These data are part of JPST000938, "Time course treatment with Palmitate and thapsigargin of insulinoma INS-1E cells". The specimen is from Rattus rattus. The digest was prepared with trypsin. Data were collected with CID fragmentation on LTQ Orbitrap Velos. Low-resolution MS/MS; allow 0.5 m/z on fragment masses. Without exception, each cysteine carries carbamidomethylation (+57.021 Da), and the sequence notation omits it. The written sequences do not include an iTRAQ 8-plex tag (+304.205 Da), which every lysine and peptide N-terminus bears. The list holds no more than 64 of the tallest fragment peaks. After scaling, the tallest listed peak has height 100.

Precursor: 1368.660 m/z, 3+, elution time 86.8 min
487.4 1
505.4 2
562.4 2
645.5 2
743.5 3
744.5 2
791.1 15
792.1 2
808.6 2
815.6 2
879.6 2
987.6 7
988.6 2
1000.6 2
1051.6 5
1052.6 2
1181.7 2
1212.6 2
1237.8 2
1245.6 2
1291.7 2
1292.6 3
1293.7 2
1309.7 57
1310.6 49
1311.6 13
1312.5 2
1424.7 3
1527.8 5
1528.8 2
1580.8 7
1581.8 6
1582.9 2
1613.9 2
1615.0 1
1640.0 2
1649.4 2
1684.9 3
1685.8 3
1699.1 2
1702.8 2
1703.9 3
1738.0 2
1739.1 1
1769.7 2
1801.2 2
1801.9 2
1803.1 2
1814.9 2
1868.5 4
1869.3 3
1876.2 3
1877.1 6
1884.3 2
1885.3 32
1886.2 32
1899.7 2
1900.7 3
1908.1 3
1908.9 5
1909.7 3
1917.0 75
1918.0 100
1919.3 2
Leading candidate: TVGM[Oxidation]VAGDEETYEVFAELFDPVIQERHNGYDPR, strong
Elemental formula: C174[13C]7H271N46[15N]O60S | Calculated mass: 4102.9525 Da | Bond coverage: 8 of 32 | From protein: Creatine kinase U-type, mitochondrial (Ckmt1, P25809) | Location: 105-137 | Residues whose order the peaks leave open: T1-V5, G7-D8, T11-E13, F15-D20, P21-D31, P32-R33
What each peak is:
m/z 1580.8: y13
m/z 791.1: y13^2
m/z 808.6: b5
m/z 879.6: b6
m/z 1051.6: b8
m/z 1309.7: b10
m/z 1702.8: b13
m/z 1801.9: b14
m/z 1917.0: b31^2
m/z 1291.7: b10-18
m/z 1684.9: b13-18
m/z 1908.1: b31-18^2
m/z 1052.6: b8+i
m/z 1310.6: b10+i
m/z 1581.8: y13+i
m/z 1685.8: b13-18+i
m/z 1703.9: b13+i
m/z 1803.1: b14+i